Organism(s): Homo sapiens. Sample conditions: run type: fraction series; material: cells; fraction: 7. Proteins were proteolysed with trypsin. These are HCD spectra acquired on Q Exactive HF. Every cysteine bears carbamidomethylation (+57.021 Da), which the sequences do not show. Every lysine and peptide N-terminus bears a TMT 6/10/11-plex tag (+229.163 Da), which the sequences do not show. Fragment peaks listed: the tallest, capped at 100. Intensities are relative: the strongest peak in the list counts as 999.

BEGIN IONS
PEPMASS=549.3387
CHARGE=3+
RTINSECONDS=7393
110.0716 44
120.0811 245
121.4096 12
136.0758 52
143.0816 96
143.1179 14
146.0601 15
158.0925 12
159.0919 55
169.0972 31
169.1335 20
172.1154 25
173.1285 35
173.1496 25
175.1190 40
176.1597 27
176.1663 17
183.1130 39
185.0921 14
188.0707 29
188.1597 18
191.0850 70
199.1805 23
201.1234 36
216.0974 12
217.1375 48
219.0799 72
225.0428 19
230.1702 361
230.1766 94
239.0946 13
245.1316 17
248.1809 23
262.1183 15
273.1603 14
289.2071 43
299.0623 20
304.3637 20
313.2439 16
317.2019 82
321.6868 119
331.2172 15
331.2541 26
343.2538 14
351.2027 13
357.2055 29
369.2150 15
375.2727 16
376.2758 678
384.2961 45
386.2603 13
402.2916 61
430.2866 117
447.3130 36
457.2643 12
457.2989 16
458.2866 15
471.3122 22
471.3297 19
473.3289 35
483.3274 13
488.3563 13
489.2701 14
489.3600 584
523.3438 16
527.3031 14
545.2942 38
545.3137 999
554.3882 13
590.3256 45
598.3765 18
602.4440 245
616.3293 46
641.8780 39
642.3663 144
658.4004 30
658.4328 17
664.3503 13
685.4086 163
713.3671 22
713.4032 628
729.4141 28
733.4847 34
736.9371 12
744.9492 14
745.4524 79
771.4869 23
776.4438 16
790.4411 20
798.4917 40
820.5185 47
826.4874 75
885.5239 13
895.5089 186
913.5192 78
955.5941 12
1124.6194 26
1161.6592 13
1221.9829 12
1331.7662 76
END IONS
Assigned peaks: 376.28 is y1, 489.36 is y2, 602.44 is y3, 733.48 is y4, 820.52 is y5, 317.20 is b1, 430.29 is b2, 545.31 is b3, 642.37 is b4, 713.40 is b5, 826.49 is b6, 913.52 is b7, 527.30 is b3-H2O, 895.51 is b7-H2O, 289.21 is a1, 402.29 is a2, 685.41 is a5, 798.49 is a6, 885.52 is a7, 169.10 is int(PA), 173.13 is int(LS-CO), 183.11 is int(LS-H2O), 191.09 is int(SM-CO), 201.12 is int(LS), 217.14 is int(ML-CO), 219.08 is int(SM), 245.13 is int(ML), 369.22 is int(PALS), 230.17 is whole tag
Assignment: SIDPALSMLIK
Estimated confidence: firm
Chemical formula: C69[13C]8H134N14[15N]2O20S
Mass error: +3.2 ppm
From protein: ESF1 homolog (ESF1, Q9H501)
Location: 823-833
Order not fixed by the main ion series: none